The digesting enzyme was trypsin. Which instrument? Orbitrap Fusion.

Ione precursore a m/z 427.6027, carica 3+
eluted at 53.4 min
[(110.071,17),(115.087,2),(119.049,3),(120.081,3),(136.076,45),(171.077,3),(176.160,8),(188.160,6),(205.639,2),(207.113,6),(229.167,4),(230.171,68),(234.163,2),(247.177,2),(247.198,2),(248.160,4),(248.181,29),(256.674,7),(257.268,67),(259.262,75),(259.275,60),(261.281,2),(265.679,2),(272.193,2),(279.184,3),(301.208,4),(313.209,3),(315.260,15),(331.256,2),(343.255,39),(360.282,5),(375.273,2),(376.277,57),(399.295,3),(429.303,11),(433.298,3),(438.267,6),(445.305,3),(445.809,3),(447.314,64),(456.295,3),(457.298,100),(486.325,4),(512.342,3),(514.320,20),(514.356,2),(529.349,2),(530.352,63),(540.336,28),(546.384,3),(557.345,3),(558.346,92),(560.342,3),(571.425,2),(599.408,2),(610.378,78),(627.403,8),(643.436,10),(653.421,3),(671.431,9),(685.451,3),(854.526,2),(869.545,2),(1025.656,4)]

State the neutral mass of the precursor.
The neutral mass is 1279.786 Da, from (m/z − 1.00728) × 3.

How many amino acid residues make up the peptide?
Its length is 7 residues.

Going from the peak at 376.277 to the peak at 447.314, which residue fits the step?
A difference of 71.037 is observed; it matches alanine (A), residue mass 71.037.

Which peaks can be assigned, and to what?
y1 +K(tmt) at 376.277; y2 +A at 447.314; y3 +Y at 610.378; b1 +(tmt)-L at 343.255; b2 +N at 457.298; b3 +T at 558.346; b4 +I at 671.431; b3-H2O at 540.336; b4-H2O at 653.421; a1 at 315.260; a2 at 429.303; a3 at 530.352; a4 at 643.436; imm. Y at 136.076; tag ion at 230.171

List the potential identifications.
(tmt)-LNTIYAK(tmt)
Match probability: 99%
Runners-up: none

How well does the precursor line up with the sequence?
Calculation gives m/z 427.6041, hence an error of -3.3 ppm.

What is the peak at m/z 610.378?
The peak at m/z 610.378 is assigned to y3, which represents the last 3 residues (YAK), charge 1+.